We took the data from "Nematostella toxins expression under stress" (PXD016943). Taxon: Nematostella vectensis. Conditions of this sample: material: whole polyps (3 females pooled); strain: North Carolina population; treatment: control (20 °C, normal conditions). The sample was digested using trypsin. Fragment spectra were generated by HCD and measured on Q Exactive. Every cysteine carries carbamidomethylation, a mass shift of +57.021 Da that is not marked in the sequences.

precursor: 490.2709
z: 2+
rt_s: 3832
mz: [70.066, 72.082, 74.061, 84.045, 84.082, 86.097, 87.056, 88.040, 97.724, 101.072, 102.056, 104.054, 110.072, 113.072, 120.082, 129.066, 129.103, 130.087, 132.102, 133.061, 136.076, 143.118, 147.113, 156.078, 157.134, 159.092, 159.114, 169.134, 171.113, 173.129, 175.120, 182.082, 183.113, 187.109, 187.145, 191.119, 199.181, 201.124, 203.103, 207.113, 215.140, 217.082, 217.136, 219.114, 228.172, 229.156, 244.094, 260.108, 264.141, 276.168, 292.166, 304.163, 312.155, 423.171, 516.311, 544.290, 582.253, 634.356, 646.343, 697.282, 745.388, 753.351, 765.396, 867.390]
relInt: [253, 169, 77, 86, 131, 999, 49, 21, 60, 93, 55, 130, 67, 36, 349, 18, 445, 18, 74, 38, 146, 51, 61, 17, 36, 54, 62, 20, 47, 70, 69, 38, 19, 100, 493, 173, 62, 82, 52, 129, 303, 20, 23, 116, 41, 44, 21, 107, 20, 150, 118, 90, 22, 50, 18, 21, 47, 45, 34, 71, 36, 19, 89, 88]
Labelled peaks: none
Proposed peptide: no confident match